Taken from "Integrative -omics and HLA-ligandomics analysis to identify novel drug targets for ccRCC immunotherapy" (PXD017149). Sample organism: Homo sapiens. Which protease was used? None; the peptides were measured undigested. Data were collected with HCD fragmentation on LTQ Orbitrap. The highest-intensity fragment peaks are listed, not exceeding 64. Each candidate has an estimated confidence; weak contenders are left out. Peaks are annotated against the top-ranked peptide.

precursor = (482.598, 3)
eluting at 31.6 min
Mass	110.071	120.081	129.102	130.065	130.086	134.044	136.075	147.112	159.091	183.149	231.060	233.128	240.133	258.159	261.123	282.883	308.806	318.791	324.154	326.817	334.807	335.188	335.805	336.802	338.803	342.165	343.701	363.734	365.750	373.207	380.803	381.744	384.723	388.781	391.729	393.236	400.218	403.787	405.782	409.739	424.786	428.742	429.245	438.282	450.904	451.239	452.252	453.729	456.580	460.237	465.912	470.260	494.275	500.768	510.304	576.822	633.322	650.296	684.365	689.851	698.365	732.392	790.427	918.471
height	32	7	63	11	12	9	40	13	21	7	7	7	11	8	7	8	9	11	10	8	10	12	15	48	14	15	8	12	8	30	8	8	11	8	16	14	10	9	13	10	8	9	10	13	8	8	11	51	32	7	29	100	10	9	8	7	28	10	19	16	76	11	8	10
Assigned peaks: 147.112 (y1), 373.207 (y3), 470.260 (y4), 633.322 (y5), 732.392 (y6), 918.471 (y7), 429.245 (b4), 129.102 (y1-H2O), 130.086 (y1-NH3), 452.252 (y4-H2O), 510.304 (b5-H2O), 324.154 (int(PPE)), 400.218 (int(GDKV)), 136.075 (imm(Y)), 159.091 (imm(W))
Interpretation: KGDKVWVYPPEK
Probability correct: 99%
Formula: C69H104N16O18 | Share of listed intensity explained: 35% | Backbone bonds with an ion: 7 of 11 | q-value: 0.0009 | From protein: Hemopexin (HPX, P02790) | Location: 112-123